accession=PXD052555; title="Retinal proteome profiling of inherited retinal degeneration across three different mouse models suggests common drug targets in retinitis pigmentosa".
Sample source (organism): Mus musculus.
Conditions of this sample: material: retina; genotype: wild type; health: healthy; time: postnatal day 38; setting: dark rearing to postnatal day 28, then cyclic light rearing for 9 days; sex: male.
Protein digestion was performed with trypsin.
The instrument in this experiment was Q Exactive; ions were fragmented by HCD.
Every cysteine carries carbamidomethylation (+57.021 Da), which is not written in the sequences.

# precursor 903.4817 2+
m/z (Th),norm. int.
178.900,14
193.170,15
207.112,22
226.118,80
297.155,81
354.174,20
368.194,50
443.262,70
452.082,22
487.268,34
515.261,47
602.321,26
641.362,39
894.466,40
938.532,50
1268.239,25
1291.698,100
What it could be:
#1 PQAAFPQQPSLPTPAQK | probable
Mods: none | Elemental formula: C82H128N22O24 | Mass error: +0.9 ppm | Bonds covered: 7 of 16 | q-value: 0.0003 | Protein match: Synaptojanin-1 (Synj1, Q8CHC4) | Protein positions: 1240-1256 | Taxon: Mus musculus | Observed mass: 1804.949 Da
Peak identities: 443.262 (y4); 641.362 (y6); 938.532 (y9); 1291.698 (y12); 226.118 (b2); 297.155 (b3); 368.194 (b4); 515.261 (b5); 487.268 (a5); 894.466 (prec-H2O++); 354.174 (internal-PQQ)